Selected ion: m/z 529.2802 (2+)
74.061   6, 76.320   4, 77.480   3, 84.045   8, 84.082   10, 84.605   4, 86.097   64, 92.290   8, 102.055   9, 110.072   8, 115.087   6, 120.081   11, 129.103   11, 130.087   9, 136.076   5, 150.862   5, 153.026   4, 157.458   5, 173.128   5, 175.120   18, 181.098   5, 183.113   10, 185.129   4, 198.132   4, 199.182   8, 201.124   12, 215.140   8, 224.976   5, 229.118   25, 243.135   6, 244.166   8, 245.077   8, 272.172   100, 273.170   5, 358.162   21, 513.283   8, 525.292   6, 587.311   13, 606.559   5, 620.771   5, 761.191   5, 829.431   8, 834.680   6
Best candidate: LDEIVTDPR
Estimated confidence: secure, 99%
Mods: none; Monoisotopic mass: 1056.5451 Da; Precursor mass error: +0.7 ppm; Bond coverage: 5 of 8; Source protein: Cystathionine beta-synthase (FUG_LOCUS323920, A0A4E9E9I7); Neutral mass: 1056.546 Da
Peak identities: imm. T 74.06, imm. E-H2O 84.05, imm. L/I 86.10, imm. E 102.06, y1+ 175.12, a2+ 201.12, internal EI-CO 215.14, b2+ 229.12, internal EI 243.14, internal DE 245.08, y2+ 272.17, b3+ 358.16, y5+ 587.31, y7+ 829.43

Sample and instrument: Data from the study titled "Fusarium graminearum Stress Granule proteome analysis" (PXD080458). Origin (species): Fusarium graminearum. Conditions of this sample: extract: stress granule-enriched fraction. Proteins were digested with trypsin. Analysis was carried out on Q Exactive.